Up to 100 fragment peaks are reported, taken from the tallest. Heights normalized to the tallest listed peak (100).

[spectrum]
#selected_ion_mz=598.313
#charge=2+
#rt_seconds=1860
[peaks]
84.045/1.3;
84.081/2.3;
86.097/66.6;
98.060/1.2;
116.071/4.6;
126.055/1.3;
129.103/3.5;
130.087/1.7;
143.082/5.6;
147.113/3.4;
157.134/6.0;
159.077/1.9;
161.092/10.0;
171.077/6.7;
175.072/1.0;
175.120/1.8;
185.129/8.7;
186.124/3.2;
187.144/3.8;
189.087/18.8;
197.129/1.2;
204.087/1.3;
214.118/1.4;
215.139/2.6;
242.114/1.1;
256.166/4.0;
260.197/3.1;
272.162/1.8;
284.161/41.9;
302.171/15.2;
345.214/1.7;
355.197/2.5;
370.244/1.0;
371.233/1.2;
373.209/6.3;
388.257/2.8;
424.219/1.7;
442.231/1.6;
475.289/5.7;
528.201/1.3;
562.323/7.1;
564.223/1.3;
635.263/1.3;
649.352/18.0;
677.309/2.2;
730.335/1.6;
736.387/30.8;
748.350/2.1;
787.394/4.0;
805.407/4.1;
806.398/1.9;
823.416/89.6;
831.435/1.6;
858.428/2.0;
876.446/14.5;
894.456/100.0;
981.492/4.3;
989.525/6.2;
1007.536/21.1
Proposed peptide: STIASSSSSQLK
Confidence: 0.99
Molecular formula: C48H86N14O21 | Explained intensity: 91% | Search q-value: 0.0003 | Protein match: Oxidative stress-responsive serine-rich protein 1 (OSER1, Q9NX31) | Location: 96-107 | Precursor neutral mass: 1194.611 Da | Stretches of unproven order: S1-T2
Assigned peaks:
894.456 → y9
823.416 → y8
86.097 → Imm-L/I
284.161 → b3-H2O
736.387 → y7
1007.536 → y10
189.087 → b2
649.352 → y6
302.171 → b3
876.446 → y9-H2O
161.092 → a2
185.129 → int(IA)
562.323 → y5
171.077 → b2-H2O
373.209 → b4
989.525 → y10-H2O
157.134 → int(IA-CO)
475.289 → y4
805.407 → y8-H2O
187.144 → int(TI-CO)
129.103 → y1-H2O
147.113 → y1
260.197 → y2
388.257 → y3
215.139 → int(TI)
355.197 → b4-H2O
84.081 → Imm-K-NH3
806.398 → y8-NH3
159.077 → int(AS)
272.162 → int(IAS)
345.214 → a4
130.087 → y1-NH3
442.231 → b5-H2O
84.045 → Imm-Q-NH3
197.129 → int(TI-H2O)
371.233 → y3-NH3
370.244 → y3-H2O
175.072 → int(SS)

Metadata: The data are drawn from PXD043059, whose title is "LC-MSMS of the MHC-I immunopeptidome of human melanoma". The sample derives from Homo sapiens. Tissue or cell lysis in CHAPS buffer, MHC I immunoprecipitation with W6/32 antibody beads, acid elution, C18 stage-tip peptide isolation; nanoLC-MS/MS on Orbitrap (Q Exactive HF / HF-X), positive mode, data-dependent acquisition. Experimental condition: extract: MHC class I immunoprecipitated peptides. No protease step here; the peptides were measured undigested.